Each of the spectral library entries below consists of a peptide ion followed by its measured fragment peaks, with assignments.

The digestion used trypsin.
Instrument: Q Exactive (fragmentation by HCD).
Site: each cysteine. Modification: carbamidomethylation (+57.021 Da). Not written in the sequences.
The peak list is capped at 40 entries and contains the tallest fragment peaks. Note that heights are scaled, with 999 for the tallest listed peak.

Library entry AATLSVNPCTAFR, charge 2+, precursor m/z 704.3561
110.072 949
120.081 487 imm F
129.103 523
136.076 614
147.113 358
159.092 280
173.129 270
175.119 573 y1+
201.123 394
209.104 800
226.119 487 b3-H2O+
230.078 319
244.129 421 b3+
249.161 253
277.156 274
301.510 230
322.188 351 y2+
350.221 238
473.285 932
475.211 337
521.285 354
581.290 430
673.339 496
695.340 243
751.353 919 y6+
762.387 326
831.418 453
832.409 260
849.422 763
861.452 245
865.402 880 y7+
948.479 285
964.477 511 y8+
976.491 232
977.489 245
1017.532 241
1031.481 225
1051.500 999 y9+
1161.561 321
1162.561 348
Conf.: 99%

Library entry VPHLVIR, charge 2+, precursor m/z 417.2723
101.072 46
110.072 96 imm H
120.081 62
138.091 31
155.118 52
157.134 182
158.093 48 y1-NH3+
169.134 57 a2+
175.119 302 y1+
182.129 579
183.113 384
185.129 71
185.165 30
200.140 321
210.124 169
211.108 44
228.135 52
247.144 26
281.162 79
282.143 43
284.197 42
290.161 54
299.172 25
305.161 128
319.211 146 y5++
322.188 214
334.188 107 b3+
358.235 29
367.236 49
387.273 53 y3+
394.245 48
404.228 48
407.751 381
421.256 671
493.312 27
500.356 219 y4+
534.341 290
605.378 999
637.414 62 y5+
704.446 86
Conf.: 95%